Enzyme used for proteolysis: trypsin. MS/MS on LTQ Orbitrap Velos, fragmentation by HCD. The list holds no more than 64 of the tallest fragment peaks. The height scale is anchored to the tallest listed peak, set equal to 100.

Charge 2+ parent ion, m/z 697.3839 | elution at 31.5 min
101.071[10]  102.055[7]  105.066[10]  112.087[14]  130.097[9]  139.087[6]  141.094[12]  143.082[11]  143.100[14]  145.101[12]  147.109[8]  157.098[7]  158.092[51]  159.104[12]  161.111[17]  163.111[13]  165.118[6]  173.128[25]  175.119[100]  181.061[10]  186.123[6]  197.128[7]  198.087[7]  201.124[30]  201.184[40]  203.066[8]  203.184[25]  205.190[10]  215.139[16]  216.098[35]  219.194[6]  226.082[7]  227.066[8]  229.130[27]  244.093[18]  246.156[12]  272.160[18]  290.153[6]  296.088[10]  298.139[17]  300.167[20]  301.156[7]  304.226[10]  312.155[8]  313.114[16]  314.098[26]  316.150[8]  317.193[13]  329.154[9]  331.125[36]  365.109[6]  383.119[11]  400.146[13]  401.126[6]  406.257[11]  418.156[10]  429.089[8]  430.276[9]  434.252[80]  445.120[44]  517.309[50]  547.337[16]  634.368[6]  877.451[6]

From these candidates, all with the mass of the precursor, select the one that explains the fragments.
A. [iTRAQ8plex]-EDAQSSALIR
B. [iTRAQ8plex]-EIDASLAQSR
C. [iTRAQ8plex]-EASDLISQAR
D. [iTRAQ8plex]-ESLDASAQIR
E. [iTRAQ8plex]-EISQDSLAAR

[iTRAQ8plex]-EISQDSLAAR, labeled E. b and y ions matched to peaks: 2 for A, 3 for B, 3 for C, 3 for D and 9 for E.

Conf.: 0.99
Assignments:
m/z 175.119: y1
m/z 246.156: y2
m/z 317.193: y3
m/z 430.276: y4
m/z 517.309: y5
m/z 434.252: b1
m/z 547.337: b2
m/z 634.368: b3
m/z 877.451: b5
m/z 158.092: y1-NH3
m/z 229.130: y2-NH3
m/z 300.167: y3-NH3
m/z 406.257: a1
m/z 272.160: int(SLA)
m/z 298.139: int(DSL-H2O)
m/z 313.114: int(SQD-H2O)
m/z 316.150: int(DSL)
m/z 331.125: int(SQD)
m/z 418.156: int(SQDS)
m/z 101.071: imm. Q
m/z 102.055: imm. E
m/z 112.087: imm. R-NH3